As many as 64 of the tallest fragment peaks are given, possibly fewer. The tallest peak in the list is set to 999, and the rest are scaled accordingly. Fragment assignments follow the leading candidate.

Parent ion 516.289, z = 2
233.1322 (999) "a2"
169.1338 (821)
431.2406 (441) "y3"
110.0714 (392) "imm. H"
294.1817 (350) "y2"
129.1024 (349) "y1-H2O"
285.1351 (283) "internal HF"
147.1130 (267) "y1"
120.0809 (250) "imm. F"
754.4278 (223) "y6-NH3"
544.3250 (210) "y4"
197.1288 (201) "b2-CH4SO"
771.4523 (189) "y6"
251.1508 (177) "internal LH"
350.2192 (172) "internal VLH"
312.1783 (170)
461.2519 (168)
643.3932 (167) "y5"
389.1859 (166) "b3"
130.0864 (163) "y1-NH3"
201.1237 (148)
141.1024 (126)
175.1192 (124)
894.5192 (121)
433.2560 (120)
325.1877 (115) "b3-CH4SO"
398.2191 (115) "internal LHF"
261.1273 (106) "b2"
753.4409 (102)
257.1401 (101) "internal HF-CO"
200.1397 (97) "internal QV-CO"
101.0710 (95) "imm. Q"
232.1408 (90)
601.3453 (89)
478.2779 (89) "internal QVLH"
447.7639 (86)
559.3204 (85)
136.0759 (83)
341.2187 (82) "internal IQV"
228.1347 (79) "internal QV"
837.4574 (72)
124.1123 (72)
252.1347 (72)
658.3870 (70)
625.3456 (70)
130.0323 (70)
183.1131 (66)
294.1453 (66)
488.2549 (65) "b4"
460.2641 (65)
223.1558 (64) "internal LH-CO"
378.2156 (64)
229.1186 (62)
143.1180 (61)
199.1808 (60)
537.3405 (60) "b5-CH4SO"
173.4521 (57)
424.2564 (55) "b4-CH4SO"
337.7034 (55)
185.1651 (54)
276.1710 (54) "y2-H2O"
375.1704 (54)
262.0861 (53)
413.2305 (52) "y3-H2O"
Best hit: M[Oxidation]IQVLHFK
Assignment confidence: confident, 99%
PTMs: oxidation on M1 | Molecular formula: C48H78N12O11S | Calculated monoisotopic mass: 1030.5634 Da | Protein match: WGR domain protein (HMPREF0397_0195, D5RAG0) | Residues: 1-8 | Measured neutral mass: 1030.563 Da | Stretches of unproven order: M1-I2

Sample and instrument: Organism(s): Fusobacterium nucleatum subsp. nucleatum ATCC 23726. The sample: strain: ATCC 23726; material: cells; genome: NZ_CP028109.1. The proteins had been digested by trypsin. For these measurements the instrument was Orbitrap Fusion and fragmentation was done by HCD.